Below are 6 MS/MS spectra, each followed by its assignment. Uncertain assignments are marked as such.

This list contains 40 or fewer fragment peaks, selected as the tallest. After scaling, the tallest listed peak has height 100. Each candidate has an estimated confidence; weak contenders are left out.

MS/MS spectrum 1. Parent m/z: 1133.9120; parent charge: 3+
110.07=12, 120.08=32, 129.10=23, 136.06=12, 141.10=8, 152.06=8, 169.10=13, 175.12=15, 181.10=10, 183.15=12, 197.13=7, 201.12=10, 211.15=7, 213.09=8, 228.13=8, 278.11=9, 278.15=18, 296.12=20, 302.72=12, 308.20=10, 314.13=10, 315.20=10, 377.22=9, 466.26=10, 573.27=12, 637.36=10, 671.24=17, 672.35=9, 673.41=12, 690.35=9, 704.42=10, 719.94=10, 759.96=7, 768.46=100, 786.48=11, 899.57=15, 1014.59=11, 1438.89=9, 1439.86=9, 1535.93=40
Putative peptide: T(+79.97)AALYALLQQTT(+79.97)QVQIRFFIQVLQQMGK with an M+2 precursor (prob. 10%); alternatively T(+79.97)AALYALLQQT(+79.97)TQVQIRFFIQVLQQMGK with an M+2 precursor (prob. 10%); alternatively T(+79.97)AALY(+79.97)ALLQQTTQVQIRFFIQVLQQMGK with an M+2 precursor (prob. 10%)
These differ only in where the modification sits.
Measured neutral mass: 3398.714 Da (M+2 peak)
Interpreted peaks (first sequence): 466.26 y8^2+ | 129.10 y1-H2O | 120.08 immonium F

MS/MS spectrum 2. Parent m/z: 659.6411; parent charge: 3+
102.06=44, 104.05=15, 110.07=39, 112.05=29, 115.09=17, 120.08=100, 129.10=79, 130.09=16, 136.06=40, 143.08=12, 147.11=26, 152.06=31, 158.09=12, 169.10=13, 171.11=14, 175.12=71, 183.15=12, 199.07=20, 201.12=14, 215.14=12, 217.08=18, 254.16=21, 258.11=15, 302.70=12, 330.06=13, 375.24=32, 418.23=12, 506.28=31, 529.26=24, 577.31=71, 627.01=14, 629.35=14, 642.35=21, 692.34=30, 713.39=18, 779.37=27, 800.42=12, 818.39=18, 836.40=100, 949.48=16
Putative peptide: S(+79.97)STLSALASELGSDAMSIR with an M+1 precursor (prob. 30%); alternatively SSTLS(+79.97)ALASELGSDAMSIR with an M+1 precursor (prob. 25%); alternatively SS(+79.97)TLSALASELGSDAMSIR with an M+1 precursor (prob. 25%); alternatively SST(+79.97)LSALASELGSDAMSIR with an M+1 precursor (prob. 15%)
These differ only in where the modification sits.
From protein: Low-temperature viability protein ltv1 (NCU04165, Q1K6P5) | Measured neutral mass: 1975.901 Da (M+1 peak)
Interpreted peaks (first sequence): 175.12 y1 +R | 375.24 y3 +SI | 506.28 y4 +M | 577.31 y5 +A | 692.34 y6 +D | 779.37 y7 +S | 836.40 y8 +G | 949.48 y9 +L | 158.09 y1-NH3 | 818.39 y8-H2O | 258.11 b3-H3PO4 | 529.26 b6-H3PO4 | 642.35 b7-H3PO4 | 713.39 b8-H3PO4 | 800.42 b9-H3PO4 | 171.11 LG internal | 199.07 SE-H2O internal | 201.12 LS internal | 215.14 TL internal | 217.08 SE internal | 102.06 immonium E | 104.05 immonium M

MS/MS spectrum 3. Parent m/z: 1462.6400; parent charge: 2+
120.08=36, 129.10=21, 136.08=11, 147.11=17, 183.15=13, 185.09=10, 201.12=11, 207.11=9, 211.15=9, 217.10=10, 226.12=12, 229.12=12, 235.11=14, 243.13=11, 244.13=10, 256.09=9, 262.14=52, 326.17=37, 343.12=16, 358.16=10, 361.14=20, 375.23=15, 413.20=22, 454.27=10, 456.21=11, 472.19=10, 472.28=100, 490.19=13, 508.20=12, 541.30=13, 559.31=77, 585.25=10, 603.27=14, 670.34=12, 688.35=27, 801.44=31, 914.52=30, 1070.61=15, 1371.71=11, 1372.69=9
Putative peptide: FSGTDLEYS(+79.97)DDELGEDGVLLESPLDK with an M+1 precursor (prob. 70%); alternatively FSGTDLEY(+79.97)SDDELGEDGVLLESPLDK with an M+1 precursor (prob. 10%); alternatively FSGT(+79.97)DLEYSDDELGEDGVLLESPLDK with an M+1 precursor (prob. 5%)
These differ only in where the modification sits.
From protein: Nonsense-mediated mRNA decay protein (NCU01939, Q7SDN4) | Measured neutral mass: 2923.265 Da (M+1 peak)
Interpreted peaks (first sequence): 147.11 y1 +K | 262.14 y2 +D | 375.23 y3 +L | 472.28 y4 +P | 559.31 y5 +S | 688.35 y6 +E | 801.44 y7 +L | 914.52 y8 +L | 1070.61 y10 +GV | 1371.71 y13 +GED | 235.11 b2 +FS | 508.20 b5 +GTD | 129.10 y1-H2O | 244.13 y2-H2O | 454.27 y4-H2O | 541.30 y5-H2O | 670.34 y6-H2O | 217.10 b2-H2O | 490.19 b5-H2O | 603.27 b6-H2O | 207.11 a2 | 183.15 PL-CO internal | 185.09 SP internal | 201.12 DL-CO internal | 211.15 PL internal | 229.12 DL internal | 243.13 LE internal | 326.17 PLD internal | 358.16 DLE internal | 361.14 SGTD internal | 413.20 SPLD internal | 120.08 immonium F | 136.08 immonium Y

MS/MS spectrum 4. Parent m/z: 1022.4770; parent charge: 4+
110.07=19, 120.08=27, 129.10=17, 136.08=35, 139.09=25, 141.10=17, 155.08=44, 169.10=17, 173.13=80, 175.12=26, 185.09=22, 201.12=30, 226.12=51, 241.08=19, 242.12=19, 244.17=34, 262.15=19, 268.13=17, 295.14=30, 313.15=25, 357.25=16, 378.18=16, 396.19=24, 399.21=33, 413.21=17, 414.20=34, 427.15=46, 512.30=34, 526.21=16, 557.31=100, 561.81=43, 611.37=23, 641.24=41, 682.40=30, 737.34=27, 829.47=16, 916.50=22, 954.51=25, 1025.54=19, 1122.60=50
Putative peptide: unidentified
Measured neutral mass: 4085.879 Da

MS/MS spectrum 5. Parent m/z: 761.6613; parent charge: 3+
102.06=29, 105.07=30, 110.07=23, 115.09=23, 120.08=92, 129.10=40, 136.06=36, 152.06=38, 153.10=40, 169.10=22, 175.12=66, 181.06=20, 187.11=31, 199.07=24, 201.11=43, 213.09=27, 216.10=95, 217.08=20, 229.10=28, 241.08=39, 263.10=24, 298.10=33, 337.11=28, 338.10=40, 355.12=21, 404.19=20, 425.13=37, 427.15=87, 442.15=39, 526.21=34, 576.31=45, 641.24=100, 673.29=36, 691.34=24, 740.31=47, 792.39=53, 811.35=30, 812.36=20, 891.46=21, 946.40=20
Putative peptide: FDAPSDFTAAS(+79.97)EAVTDTTAQR with an M+2 precursor (prob. 60%); alternatively FDAPS(+79.97)DFTAASEAVTDTTAQR with an M+2 precursor (prob. 20%); alternatively FDAPSDFT(+79.97)AASEAVTDTTAQR with an M+2 precursor (prob. 10%)
These differ only in where the modification sits.
From protein: 5-Methylcytosine G/T mismatch-specific DNA glycosylase (NCU01984, Q7SE76) | Measured neutral mass: 2281.962 Da (M+2 peak)
Interpreted peaks (first sequence): 175.12 y1 +R | 576.31 y5 | 691.34 y6 +D | 792.39 y7 +T | 891.46 y8 +V | 263.10 b2 +FD | 102.06 immonium E | 120.08 immonium F

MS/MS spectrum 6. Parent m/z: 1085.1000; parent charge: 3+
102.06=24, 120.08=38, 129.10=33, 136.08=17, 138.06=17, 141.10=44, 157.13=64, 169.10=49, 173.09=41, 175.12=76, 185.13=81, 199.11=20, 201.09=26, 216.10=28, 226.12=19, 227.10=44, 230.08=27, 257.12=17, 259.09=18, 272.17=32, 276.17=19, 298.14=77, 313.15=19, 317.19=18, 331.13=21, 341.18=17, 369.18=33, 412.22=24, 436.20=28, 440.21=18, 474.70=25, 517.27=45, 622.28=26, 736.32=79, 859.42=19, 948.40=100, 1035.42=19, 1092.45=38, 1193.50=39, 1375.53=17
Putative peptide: IATNDNVFADRDDDNTS(+79.97)DTGSPDNWC(+57.02)TR with an M+1 precursor (prob. 40%); alternatively IATNDNVFADRDDDNT(+79.97)SDTGSPDNWC(+57.02)TR with an M+1 precursor (prob. 25%); alternatively IAT(+79.97)NDNVFADRDDDNTSDTGSPDNWC(+57.02)TR with an M+1 precursor (prob. 25%)
These differ only in where the modification sits.
From protein: BAR domain-containing protein (NCU01068, Q1K8A1) | Measured neutral mass: 3252.278 Da (M+1 peak)
Interpreted peaks (first sequence): 175.12 y1 +R | 276.17 y2 +T | 436.20 y3 +C(+57.02) | 622.28 y4 +W | 736.32 y5 +N | 948.40 y7 +PD | 474.70 y7^2+ | 1035.42 y8 +S | 1092.45 y9 +G | 1193.50 y10 +T | 185.13 b2 +IA | 157.13 a2 | 173.09 AT internal | 216.10 TN internal | 230.08 ND internal | 331.13 TND internal | 120.08 immonium F

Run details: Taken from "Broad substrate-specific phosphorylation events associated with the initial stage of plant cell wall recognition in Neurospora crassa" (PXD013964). Organism of origin: Neurospora crassa. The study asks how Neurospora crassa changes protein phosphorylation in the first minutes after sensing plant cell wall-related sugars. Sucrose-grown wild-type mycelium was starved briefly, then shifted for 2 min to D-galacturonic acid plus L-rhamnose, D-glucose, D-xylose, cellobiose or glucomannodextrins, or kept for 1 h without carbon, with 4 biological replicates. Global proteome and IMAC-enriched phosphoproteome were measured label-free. Protease used: trypsin. The spectra were recorded on Q Exactive.